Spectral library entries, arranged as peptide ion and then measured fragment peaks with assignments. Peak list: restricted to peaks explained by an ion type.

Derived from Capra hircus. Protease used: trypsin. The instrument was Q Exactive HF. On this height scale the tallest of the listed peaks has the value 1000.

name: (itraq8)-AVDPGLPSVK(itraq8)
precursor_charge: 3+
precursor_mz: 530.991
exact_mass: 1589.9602
mz: [305.2089, 367.7395, 376.2460, 451.3142, 475.3138, 550.3820, 590.3408, 637.4134, 734.4662, 744.4140]
intensity: [413, 178, 630, 731, 278, 259, 1000, 375, 264, 480]
annotation: ["whole tag", "y4(2+)", "b1", "y1", "b2", "y2", "b3", "y3", "y4", "b5"]
Estimated confidence: very high

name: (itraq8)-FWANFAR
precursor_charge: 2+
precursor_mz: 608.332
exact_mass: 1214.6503
mz: [112.0873, 158.0924, 159.0912, 175.1192, 186.0887, 229.1290, 234.1246, 246.1574, 262.1197, 333.1555, 372.1675, 376.1990, 424.2821, 452.2779, 490.2394, 507.2720, 578.3048, 638.3578, 709.3978, 747.3602, 764.3854, 823.4331]
intensity: [140, 219, 254, 1000, 170, 186, 184, 164, 176, 227, 155, 191, 200, 531, 160, 185, 607, 154, 171, 151, 548, 260]
annotation: ["imm R-17", "y1-17", "imm W", "y1", "int. AN", "y2-17", "int. NF-28", "y2", "int. NF", "int. ANF", "int. WAN", "y3-17", "a1", "b1", "y4-17", "y4", "y5", "b2", "b3", "y6-17", "y6", "b4"]
Estimated confidence: very high

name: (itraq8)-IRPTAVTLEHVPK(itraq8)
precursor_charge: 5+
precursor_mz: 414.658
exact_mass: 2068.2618
mz: [110.0713, 209.1403, 237.1346, 249.0988, 267.1094, 274.6874, 287.6998, 366.1774, 377.7464, 380.1937, 386.7520, 422.2693, 451.3172, 471.8027, 474.9489, 481.2403, 513.3219, 522.3270, 548.3676, 557.3639, 578.8695, 643.3907, 843.5367, 1285.7682]
intensity: [1000, 103, 67, 92, 163, 70, 76, 75, 124, 113, 246, 353, 136, 190, 65, 91, 135, 252, 323, 78, 89, 175, 61, 72]
annotation: ["imm H", "int. HV-28", "int. HV", "int. EH-18", "int. EH", "y2(2+)", "b2(2+)", "int. EHV", "b4-18(2+)", "int. LEH", "b4(2+)", "b5(2+)", "y1", "b6(2+)", "b10(3+)", "int. TLEH", "b7-18(2+)", "b7(2+)", "y2", "b2-17", "b8(2+)", "b9(2+)", "b5", "b9"]
Estimated confidence: very high